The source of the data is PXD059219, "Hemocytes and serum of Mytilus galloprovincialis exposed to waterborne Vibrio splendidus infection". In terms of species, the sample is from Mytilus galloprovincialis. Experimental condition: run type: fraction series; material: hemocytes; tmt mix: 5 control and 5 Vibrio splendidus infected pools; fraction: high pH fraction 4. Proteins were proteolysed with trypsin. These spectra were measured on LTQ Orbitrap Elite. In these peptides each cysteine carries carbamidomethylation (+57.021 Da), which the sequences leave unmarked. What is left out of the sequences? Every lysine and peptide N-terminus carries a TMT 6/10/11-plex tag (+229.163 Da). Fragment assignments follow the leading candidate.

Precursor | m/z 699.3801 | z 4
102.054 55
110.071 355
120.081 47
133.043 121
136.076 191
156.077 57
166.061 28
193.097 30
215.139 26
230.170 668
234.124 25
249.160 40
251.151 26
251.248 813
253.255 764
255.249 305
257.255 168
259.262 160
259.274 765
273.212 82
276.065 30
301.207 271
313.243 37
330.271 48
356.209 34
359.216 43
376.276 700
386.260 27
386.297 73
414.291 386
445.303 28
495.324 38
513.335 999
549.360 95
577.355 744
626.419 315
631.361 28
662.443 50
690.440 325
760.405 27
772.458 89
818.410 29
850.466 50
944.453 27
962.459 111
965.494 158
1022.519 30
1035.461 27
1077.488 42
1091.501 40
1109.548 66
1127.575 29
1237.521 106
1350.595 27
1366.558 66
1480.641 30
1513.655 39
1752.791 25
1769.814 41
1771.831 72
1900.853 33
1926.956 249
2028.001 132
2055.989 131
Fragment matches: y(1) +K at 376.276 | y(2) +H at 513.335 | y(3) +I at 626.419 | b(1) +A at 301.207 | b(2) +L at 414.291 | b(3) +Y at 577.355 | b(4) +I at 690.440 | b(5) +C at 850.466 | b(6) +D at 965.494 | b(7) +G at 1022.519 | b(8) +S at 1109.548 | b(13) at 1926.956 | b(14) +E at 2055.989 | y(2)-H2O at 495.324 | a(1) at 273.212 | a(2) at 386.297 | a(3) at 549.360 | a(4) at 662.443 | a(14) at 2028.001 | IH internal at 251.151 | CD internal at 276.065 | GSKE internal at 631.361 | immonium E at 102.054 | immonium H at 110.071 | immonium C(cam) at 133.043 | immonium Y at 136.076 | tag ion at 230.170
Candidate: ALYICDGSKEESDEIIHK
ID confidence: confident, 99%
Calculated monoisotopic mass: 2793.4827 Da; Precursor mass error: +3.1 ppm; Intensity explained: 60%; Bonds covered: 13 of 17; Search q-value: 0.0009; Species: Mytilus galloprovincialis; Neutral mass: 2793.491 Da